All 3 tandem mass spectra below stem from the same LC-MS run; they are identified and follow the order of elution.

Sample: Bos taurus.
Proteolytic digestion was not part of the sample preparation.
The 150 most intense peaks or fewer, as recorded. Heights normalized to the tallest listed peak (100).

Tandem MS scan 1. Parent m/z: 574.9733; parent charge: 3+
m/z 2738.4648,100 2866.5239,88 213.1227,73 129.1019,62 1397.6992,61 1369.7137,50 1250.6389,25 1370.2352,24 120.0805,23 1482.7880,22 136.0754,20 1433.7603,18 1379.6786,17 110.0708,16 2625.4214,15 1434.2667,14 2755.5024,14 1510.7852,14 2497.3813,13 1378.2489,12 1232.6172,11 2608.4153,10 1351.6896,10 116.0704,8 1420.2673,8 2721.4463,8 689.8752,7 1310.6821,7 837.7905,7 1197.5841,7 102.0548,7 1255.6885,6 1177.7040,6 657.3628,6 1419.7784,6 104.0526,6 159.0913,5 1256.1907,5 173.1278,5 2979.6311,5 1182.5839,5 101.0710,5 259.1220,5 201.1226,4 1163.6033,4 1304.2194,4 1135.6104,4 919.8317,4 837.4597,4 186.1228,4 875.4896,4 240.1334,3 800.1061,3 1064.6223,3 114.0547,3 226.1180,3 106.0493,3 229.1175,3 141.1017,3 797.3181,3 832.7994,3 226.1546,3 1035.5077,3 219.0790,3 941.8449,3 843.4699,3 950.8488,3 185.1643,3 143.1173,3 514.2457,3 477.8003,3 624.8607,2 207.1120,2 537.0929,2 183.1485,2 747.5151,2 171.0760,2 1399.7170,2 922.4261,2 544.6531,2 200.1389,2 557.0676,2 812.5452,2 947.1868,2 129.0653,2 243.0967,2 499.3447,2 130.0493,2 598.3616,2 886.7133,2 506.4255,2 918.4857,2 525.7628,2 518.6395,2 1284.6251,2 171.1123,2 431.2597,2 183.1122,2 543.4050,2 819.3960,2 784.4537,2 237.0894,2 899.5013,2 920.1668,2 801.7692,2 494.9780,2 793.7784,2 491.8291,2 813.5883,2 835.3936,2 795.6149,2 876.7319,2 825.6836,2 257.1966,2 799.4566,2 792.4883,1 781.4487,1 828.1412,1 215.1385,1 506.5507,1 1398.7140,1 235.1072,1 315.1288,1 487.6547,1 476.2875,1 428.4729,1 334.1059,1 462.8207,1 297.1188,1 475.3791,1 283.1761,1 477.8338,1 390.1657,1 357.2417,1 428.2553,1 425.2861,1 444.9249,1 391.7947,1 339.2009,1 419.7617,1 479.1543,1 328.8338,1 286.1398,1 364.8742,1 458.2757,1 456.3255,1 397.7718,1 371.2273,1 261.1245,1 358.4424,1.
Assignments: 116.0704: y1 +P | 213.1227: y2 +P | 201.1226: b2 +LS | 476.2875: b4 +KF | 525.7628: b9++ | 1163.6033: b10 +I | 1250.6389: b11 +S | 1397.6992: b12 +F | 1510.7852: b13 +I | 899.5013: y8-NH3 | 183.1122: b2-H2O | 458.2757: b4-H2O | 1232.6172: b11-H2O | 173.1278: a2 | 1135.6104: a10 | 1369.7137: a12 | 1482.7880: a13 | 102.0548: imm E | 120.0805: imm F | 1398.7140: b12 13C
Peptide matches:
1. LSKFDSERSISFIPP - 0.99

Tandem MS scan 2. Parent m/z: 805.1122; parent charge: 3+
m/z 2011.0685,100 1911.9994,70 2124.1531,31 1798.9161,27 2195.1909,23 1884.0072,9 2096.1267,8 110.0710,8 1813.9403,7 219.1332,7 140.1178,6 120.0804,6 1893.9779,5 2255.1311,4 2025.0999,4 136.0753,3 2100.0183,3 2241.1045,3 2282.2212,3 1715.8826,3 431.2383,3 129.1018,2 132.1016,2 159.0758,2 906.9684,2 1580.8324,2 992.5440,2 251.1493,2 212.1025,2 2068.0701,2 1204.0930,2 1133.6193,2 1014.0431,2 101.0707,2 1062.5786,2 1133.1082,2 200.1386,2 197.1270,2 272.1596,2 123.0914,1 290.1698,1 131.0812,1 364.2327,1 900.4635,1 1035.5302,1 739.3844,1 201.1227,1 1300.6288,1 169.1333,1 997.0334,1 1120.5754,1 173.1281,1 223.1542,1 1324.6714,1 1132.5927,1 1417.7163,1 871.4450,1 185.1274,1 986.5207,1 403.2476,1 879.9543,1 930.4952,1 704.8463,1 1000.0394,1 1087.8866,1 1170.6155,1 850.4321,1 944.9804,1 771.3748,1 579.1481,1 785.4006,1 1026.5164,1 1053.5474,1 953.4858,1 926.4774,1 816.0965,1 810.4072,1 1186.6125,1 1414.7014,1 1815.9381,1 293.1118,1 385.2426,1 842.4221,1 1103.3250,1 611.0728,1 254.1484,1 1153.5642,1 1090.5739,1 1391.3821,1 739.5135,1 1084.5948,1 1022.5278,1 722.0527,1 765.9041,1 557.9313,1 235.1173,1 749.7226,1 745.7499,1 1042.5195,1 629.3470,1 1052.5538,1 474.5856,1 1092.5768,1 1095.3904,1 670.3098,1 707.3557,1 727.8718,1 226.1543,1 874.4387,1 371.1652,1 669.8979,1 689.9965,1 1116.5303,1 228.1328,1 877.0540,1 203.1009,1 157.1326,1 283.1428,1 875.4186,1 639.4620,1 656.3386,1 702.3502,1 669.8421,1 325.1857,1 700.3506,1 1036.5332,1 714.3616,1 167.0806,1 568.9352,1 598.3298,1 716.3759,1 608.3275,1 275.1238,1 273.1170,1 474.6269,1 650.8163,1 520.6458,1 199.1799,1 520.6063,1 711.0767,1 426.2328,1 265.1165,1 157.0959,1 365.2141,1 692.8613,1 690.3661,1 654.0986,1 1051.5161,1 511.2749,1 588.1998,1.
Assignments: 132.1016: y1 +L | 219.1332: y2 +S | 290.1698: y3 +A | 197.1270: b2 +VP | 431.2383: b4 +PH | 771.3748: b7 +PQD | 1417.7163: b12 | 765.9041: b13++ +L | 871.4450: b15++ +PN | 1798.9161: b16 +G | 1911.9994: b17 +L | 2011.0685: b18 +V | 2124.1531: b19 +I | 1062.5786: b19++ | 2195.1909: b20 +A | 2282.2212: b21 +S | 201.1227: y2-H2O | 272.1596: y3-H2O | 385.2426: y4-H2O | 700.3506: b12-H2O++ | 1893.9779: b17-H2O | 997.0334: b18-H2O++ | 1133.1082: b21-NH3++ | 169.1333: a2 | 1884.0072: a17 | 131.0812: AS-CO internal | 157.1326: IA-CO internal | 159.0758: AS internal | 185.1274: IA internal | 212.1025: PN internal | 235.1173: PH internal | 325.1857: LPN internal | 101.0707: imm Q | 110.0710: imm H | 120.0804: imm F | 1133.6193: b21-NH3++ 13C
Peptide matches:
1. VPPHPQDLEFTRLPNGLVIASL - 0.90

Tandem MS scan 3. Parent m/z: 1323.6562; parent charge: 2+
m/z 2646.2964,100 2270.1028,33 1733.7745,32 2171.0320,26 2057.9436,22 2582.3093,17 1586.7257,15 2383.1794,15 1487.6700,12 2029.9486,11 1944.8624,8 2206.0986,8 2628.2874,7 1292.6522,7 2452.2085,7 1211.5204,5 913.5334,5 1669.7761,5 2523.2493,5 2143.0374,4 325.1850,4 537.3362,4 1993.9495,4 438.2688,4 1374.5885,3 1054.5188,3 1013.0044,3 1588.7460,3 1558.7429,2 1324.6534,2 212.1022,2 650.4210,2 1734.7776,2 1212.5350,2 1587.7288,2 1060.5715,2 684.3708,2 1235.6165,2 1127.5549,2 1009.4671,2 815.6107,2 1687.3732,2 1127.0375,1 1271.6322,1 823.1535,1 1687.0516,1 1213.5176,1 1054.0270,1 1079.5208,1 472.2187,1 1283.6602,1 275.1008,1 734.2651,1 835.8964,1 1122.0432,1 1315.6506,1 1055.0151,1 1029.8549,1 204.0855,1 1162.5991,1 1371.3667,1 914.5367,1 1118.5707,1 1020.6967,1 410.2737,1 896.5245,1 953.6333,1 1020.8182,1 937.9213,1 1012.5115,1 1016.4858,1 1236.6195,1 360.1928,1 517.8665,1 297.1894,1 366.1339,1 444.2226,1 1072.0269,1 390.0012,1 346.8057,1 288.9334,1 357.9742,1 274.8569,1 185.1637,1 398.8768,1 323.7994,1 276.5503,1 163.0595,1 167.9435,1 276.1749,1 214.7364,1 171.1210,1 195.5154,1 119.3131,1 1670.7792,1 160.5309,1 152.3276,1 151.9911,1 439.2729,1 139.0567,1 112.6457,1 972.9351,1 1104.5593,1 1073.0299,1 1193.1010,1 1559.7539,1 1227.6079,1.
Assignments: 913.5334: y9 | 1060.5715: y10 +M(ox) | 1054.5188: y19++ | 1009.4671: b9 | 1211.5204: b11 +SD | 1374.5885: b12 +Y | 1487.6700: b13 +I | 1586.7257: b14 +V | 1733.7745: b15 +M(ox) | 1944.8624: b17 +PN | 972.9351: b17++ | 2057.9436: b18 +I | 2171.0320: b19 +L | 2270.1028: b20 +V | 2383.1794: b21 +L | 1235.6165: b22++ +S | 1669.7761: b15-CH4SO | 1993.9495: b18-CH4SO | 2206.0986: b20-CH4SO | 1127.0375: b20-NH3++ | 2452.2085: b22-H2O | 2523.2493: b23-H2O | 1558.7429: a14 | 2029.9486: a18 | 2143.0374: a19 | 2646.2964: prec | 212.1022: PN internal | 325.1850: PNI internal | 360.1928: IVM(ox) internal | 438.2688: PNIL internal | 472.2187: M(ox)PNI internal | 537.3362: PNILV internal | 650.4210: PNILVL internal | 439.2729: PNIL internal 13C | 914.5367: y9 13C | 1055.0151: y19++ 13C | 1559.7539: a14 13C | 1587.7288: b14 13C | 1670.7792: b15-CH4SO 13C | 1734.7776: b15 13C
Peptide matches:
1. (pyro)-QPDKSRGQESDYIVM(ox)PNILVLSAS - 0.99